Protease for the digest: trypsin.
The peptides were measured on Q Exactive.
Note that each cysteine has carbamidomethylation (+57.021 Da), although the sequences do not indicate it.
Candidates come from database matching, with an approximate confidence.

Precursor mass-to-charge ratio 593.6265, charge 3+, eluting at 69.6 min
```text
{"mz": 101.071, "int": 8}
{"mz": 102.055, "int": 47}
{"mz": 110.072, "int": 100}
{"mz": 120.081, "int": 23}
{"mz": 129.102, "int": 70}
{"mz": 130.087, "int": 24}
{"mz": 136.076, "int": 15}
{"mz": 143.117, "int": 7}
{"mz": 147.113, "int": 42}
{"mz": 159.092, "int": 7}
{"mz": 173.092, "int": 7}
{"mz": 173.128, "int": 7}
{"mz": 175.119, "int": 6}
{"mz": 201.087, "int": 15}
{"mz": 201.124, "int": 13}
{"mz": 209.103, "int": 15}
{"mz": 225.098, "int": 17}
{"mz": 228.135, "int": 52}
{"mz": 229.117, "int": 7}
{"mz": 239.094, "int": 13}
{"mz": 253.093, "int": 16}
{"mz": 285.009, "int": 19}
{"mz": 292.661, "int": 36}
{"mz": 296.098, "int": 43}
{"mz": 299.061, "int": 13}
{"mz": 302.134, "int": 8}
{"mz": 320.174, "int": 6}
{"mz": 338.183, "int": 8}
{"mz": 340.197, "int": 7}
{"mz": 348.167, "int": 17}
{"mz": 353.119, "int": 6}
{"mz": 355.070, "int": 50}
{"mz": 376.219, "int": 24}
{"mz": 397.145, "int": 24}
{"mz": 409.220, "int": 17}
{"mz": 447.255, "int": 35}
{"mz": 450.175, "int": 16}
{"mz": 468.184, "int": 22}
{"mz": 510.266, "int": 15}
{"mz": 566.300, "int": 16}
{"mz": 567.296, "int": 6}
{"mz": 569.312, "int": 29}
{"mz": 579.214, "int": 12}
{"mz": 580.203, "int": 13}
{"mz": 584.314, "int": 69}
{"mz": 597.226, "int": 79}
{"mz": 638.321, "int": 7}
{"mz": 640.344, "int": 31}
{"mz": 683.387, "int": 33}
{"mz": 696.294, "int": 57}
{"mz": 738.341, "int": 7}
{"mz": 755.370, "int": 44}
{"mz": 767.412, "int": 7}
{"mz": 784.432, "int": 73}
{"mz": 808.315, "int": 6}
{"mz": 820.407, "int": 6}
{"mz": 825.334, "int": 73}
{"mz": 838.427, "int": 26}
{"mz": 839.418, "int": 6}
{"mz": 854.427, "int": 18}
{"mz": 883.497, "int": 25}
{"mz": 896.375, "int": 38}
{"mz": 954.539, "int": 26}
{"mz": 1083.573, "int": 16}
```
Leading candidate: (carb)-DHTAEVEAVTVHATQK (highly likely)
PTMs: carbamylation on the N-terminus
Precursor error: -1.0 ppm
Backbone bonds with an ion: 13 of 15
Precursor neutral mass: 1777.858 Da
Residues the ladder does not order: D1-H2, T14-Q15
Annotated peaks:
101.07 Q immonium
102.06 E immonium
110.07 H immonium
129.10 y1-H2O
130.09 y1-NH3
147.11 y1
173.09 int TA
173.13 int VT-CO
201.09 int AE
201.12 int VT
209.10 int HA
229.12 int EV
292.66 y5++
296.10 b2
302.13 int TAE
338.18 int TVH
376.22 y3
397.15 b3
409.22 int TVHA
447.26 y4
450.18 b4-H2O
468.18 b4
566.30 y5-H2O
579.21 b5-H2O
584.31 y5
597.23 b5
683.39 y6
696.29 b6
767.41 y7-NH3
784.43 y7
825.33 b7
883.50 y8
896.38 b8
954.54 y9
1083.57 y10